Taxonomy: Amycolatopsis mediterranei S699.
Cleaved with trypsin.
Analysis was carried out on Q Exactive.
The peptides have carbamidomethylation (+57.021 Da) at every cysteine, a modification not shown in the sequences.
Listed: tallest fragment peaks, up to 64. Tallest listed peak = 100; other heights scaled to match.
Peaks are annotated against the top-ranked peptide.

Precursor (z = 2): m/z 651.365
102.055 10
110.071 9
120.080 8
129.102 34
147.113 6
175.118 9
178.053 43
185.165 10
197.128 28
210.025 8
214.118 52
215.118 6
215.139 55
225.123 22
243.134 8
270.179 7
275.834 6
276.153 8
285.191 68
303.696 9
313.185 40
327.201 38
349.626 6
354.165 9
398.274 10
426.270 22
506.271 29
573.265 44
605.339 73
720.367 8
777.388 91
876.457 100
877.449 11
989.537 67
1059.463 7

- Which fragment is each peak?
  y8 (876.457), y7 (777.388), y5 (605.339), a4 (285.191), y9 (989.537), b3 (214.118), b4 (313.185), internal GGVI (327.201), a2 (129.102), y4 (506.271), internal VP (197.128), b5 (426.270), a5 (398.274), y1 (175.118), F immonium (120.080), y6 (720.367), internal GVI (270.179)

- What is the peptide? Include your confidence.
  VGGVIVGDVPSFR
Confidence: 99%

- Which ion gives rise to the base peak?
  The signal at m/z 876.457 corresponds to y8, namely the last 8 residues (VGDVPSFR), charge 1+.